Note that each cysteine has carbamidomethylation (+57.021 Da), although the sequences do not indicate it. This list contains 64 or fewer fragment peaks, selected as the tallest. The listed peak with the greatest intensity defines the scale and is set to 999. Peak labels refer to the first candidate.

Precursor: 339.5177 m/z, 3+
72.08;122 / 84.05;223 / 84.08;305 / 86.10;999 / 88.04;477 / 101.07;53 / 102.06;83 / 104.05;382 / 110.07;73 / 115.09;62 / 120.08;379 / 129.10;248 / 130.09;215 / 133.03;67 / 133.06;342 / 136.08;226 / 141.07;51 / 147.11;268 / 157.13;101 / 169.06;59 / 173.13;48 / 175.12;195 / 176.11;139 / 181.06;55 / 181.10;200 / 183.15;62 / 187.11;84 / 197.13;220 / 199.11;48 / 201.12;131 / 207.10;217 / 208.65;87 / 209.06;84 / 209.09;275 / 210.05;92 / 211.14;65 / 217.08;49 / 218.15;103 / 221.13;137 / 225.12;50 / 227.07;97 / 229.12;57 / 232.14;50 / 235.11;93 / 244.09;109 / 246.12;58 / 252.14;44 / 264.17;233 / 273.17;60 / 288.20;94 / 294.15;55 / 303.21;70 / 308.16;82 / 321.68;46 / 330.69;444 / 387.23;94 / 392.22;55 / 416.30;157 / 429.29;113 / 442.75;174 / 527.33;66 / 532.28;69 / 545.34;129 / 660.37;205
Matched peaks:
mz,ion
147.11,y1 +K
303.21,y2 +R
416.30,y3 +L
208.65,y3²⁺
545.34,y4 +E
273.17,y4²⁺
660.37,y5 +D
330.69,y5²⁺
387.23,y6²⁺ +L
244.09,b2 +DQ
129.10,y1-H2O
130.09,y1-NH3
527.33,y4-H2O
264.17,y4-H2O²⁺
321.68,y5-H2O²⁺
442.75,y7-NH3²⁺
227.07,b2-NH3
88.04,a1
201.12,LD-CO internal
229.12,LD internal
84.05,immonium E-H2O
84.08,immonium K-NH3
86.10,immonium L/I
101.07,immonium Q
102.06,immonium E
Call: DQLDELRK 98%
Calculated monoisotopic mass: 1015.5298 Da; Bonds covered: 6 of 7; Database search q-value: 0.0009

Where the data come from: Organisms in this study: Caenorhabditis elegans and Homo sapiens. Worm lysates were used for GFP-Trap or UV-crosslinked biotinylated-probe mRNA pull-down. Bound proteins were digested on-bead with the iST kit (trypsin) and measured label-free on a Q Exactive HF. The enzyme used for digestion was trypsin. The mass spectrometer used was Q Exactive HF, with HCD as the fragmentation method.